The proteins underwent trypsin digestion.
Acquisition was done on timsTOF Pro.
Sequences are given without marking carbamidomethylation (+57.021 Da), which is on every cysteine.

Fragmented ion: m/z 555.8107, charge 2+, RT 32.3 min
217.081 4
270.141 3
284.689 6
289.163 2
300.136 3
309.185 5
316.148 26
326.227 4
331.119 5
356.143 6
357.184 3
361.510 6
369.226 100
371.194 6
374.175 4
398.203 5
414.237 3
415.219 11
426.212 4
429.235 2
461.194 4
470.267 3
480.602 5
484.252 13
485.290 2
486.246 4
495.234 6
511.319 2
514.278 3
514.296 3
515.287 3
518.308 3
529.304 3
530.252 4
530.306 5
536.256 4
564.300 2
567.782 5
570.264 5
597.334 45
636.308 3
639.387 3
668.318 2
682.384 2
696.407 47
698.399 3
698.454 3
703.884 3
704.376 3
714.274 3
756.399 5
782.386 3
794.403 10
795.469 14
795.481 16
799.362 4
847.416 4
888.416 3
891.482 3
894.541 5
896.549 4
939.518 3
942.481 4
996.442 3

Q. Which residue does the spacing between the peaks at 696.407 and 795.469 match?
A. gap=99.062; residue=valine (V); residue mass=99.068

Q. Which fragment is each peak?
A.
* 369.226 = y3+ +PPR
* 484.252 = y4+ +D
* 597.334 = y5+ +I
* 696.407 = y6+ +V
* 795.469 = y7+ +V
* 894.541 = y8+ +V
* 217.081 = b2+ +TD
* 316.148 = b3+ +V
* 415.219 = b4+ +V
* 514.296 = b5+ +V

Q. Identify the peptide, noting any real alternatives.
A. TDVVVIDPPR
Estimated confidence: very high, 99%

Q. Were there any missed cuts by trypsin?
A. No site was missed.